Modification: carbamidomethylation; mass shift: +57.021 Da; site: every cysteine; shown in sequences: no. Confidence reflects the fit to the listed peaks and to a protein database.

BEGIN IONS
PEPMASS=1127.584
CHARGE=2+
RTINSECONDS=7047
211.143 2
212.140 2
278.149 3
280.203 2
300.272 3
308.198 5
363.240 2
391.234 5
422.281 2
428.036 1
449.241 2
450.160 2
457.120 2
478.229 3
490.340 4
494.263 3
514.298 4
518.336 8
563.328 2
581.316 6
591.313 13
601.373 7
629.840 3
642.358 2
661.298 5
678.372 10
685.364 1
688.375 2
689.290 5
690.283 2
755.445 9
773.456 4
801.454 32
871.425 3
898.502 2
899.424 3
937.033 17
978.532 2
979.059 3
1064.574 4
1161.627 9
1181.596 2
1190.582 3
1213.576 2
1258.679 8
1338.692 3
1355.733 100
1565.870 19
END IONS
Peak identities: 514.298: y4, 642.358: y5, 755.445: y6, 1064.574: y9, 1161.627: y10, 581.316: y10²⁺, 1258.679: y11, 629.840: y11²⁺, 1355.733: y12, 678.372: y12²⁺, 1565.870: y14, 937.033: y17²⁺, 689.290: b6, 899.424: b8, 1190.582: b11, 478.229: b5-H3PO4, 591.313: b6-H3PO4, 801.454: b8-H3PO4, 898.502: b9-H3PO4, 661.298: a6, 211.143: int PL, 308.198: int PPL, 518.336: int PPLPI
Putative IDs:
1. AET(+79.97)PPLPIPPPPPDIQPLER | 0.99
Formula: C101H161N24O32P | Monoisotopic mass: 2253.1446 Da | Intensity explained: 81% | Cleavages seen: 9 of 19 | Source protein: Homeobox and leucine zipper protein Homez (HOMEZ, Q8IX15) | Protein positions: 449-468 | Protein's organism: Homo sapiens | Precursor neutral mass: 2253.153 Da | Stretches of unproven order: A1-T3, P4-L6, P7-I8, P12-D14, P17-R20

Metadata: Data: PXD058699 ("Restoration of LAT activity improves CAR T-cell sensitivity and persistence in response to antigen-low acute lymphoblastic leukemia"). Organism of origin: Homo sapiens. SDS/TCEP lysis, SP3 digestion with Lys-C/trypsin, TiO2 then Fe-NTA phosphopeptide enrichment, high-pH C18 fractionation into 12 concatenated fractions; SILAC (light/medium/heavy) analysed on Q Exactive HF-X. Sample conditions: strain: Jurkat (CD22BBz CAR clone) co-incubated with NALM6; material: cells; time: 15 min co-incubation; extract: phosphopeptides (TiO2 and Fe-NTA enrichment); fraction: high pH fraction 5. The protease here was trypsin. Instrument: Q Exactive HF-X; fragmentation: HCD.